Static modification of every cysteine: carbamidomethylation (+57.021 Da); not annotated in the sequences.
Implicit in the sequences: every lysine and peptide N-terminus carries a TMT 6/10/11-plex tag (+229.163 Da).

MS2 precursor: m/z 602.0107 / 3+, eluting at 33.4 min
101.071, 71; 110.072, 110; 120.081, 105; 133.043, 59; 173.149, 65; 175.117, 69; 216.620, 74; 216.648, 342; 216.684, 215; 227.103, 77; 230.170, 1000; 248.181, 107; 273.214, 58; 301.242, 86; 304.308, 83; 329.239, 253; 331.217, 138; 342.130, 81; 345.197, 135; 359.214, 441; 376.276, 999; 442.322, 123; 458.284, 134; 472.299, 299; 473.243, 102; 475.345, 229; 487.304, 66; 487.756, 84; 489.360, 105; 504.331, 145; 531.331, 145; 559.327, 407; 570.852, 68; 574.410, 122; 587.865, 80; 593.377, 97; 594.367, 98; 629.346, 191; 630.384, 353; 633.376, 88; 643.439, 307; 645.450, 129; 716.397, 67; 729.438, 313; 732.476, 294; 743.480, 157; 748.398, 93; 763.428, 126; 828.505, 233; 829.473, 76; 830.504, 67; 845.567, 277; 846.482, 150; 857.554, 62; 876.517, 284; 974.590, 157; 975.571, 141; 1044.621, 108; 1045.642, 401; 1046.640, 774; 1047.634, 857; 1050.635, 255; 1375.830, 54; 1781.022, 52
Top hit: TVTVISPEDEQK, 99%
PTMs: only the fixed ones
Monoisotopic mass: 1803.0031 Da
Bonds covered: 8 of 11
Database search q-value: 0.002
From protein: SBF1/SBF2 domain-containing protein (6430548M08Rikl, A6IZL7)
Position in protein: 270-281
Observed mass: 1803.010 Da
Residues whose order the peaks leave open: V2-T3, V4-I5, P7-E8
Fragment matches:
  376.28 y1+
  504.33 y2+
  633.38 y3+
  748.40 y4+
  487.76 y6++
  331.22 b1+
  531.33 b3+
  743.48 b5+
  830.50 b6+
  487.30 y2-NH3+
  101.07 imm(Q)
  230.17 tag ion

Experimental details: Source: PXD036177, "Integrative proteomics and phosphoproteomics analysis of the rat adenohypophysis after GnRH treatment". The sample was obtained from Rattus norvegicus. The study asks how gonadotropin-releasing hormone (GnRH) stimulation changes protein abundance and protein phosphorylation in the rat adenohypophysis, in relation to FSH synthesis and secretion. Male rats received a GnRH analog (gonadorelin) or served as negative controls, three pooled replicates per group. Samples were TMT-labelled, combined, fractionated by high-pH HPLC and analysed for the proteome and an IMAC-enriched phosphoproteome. Recorded for this sample: material: adenohypophysis; multiplexed conditions: negative control and GnRH (gonadorelin) treated. Protease used: trypsin. Spectra were recorded on Q Exactive HF using HCD fragmentation.